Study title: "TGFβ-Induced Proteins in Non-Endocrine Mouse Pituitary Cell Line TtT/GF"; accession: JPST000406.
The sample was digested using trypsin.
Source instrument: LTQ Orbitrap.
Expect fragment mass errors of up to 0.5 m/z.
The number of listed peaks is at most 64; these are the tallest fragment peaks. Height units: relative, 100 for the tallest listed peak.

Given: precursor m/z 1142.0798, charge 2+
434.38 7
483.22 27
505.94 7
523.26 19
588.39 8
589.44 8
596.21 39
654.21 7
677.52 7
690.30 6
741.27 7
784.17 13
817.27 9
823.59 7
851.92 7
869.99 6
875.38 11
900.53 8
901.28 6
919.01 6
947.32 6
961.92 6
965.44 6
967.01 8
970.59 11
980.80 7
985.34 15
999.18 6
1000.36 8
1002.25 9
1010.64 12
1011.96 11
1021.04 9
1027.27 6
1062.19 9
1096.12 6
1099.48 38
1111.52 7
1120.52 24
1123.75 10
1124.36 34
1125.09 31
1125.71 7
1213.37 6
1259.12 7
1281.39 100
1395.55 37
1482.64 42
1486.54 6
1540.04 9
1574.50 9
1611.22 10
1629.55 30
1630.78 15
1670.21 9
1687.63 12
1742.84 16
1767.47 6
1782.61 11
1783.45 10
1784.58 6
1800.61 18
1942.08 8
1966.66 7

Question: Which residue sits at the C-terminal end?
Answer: Lysine (K)

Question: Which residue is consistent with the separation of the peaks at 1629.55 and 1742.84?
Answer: A gap of 113.29 fits leucine or isoleucine (L/I), residue mass 113.08.

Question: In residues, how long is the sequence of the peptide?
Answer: Its length is 20 residues.

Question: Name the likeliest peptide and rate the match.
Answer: ELLNALFSNPMDDNLIC[Carbamidomethyl]AVK[Label:13C(6)] [near certain]

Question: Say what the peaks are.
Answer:
483.22  y4
596.21  y5
823.59  y7
1281.39  y11
1395.55  y12
1482.64  y13
1629.55  y14
1742.84  y15
1021.04  y18++
654.21  b6
1002.25  b9
1099.48  b10
1574.50  b14
1687.63  b15
1800.61  b16
1011.96  y18-H2O++
523.26  b5-H2O
784.17  b7-NH3
985.34  b9-NH3
1213.37  b11-NH3
1782.61  b16-H2O
1783.45  b16-H2O isotope

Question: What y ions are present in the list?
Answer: y4, y5, y7, y11, y12, y13, y14, y15 and y18.